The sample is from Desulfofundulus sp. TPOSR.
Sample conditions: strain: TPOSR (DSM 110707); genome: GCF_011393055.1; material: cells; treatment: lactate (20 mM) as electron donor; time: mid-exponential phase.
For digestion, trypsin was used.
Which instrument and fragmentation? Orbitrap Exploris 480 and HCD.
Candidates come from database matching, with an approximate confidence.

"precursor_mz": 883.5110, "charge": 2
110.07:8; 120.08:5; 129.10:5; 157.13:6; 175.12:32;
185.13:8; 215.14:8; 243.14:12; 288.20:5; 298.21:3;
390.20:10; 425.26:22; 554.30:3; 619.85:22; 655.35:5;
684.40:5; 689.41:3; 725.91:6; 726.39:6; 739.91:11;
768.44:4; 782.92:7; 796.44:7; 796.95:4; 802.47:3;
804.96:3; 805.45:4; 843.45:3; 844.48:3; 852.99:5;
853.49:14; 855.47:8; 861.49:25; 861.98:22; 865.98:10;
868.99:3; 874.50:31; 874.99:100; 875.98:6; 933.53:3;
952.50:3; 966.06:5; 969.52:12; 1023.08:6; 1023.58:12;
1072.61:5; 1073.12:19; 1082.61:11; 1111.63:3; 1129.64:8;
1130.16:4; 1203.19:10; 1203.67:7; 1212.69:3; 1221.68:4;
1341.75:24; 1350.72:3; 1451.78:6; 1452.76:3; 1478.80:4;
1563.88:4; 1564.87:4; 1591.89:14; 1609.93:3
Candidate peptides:
1) AILTERINSLTEHLR (high)
Modifications: none
Formula: C76H132N24O24
Bonds covered: 12 of 14
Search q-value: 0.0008
Order taken from the database: A1-I2, T4-E5
Fragment ions: immonium H 110.07 | a2 157.13 | y1 175.12 | b2 185.13 | LT internal 215.14 | y2 288.20 | b3 298.21 | y3 425.26 | y4 554.30 | y10²⁺ 619.85 | y5 655.35 | b6 684.40 | y12-NH3²⁺ 726.39 | b13²⁺ 739.91 | y6 768.44 | y13-NH3²⁺ 782.92 | y7 855.47 | precursor-H2O²⁺ 874.50 | precursor-NH3²⁺ 874.99 | y8-NH3 952.50 | y8 969.52 | y9 1082.61 | b11 1212.69 | y10-NH3 1221.68 | b12 1341.75 | y11-NH3 1350.72 | y12-NH3 1451.78 | b13 1478.80 | a14 1563.88 | y13-NH3 1564.87 | b14 1591.89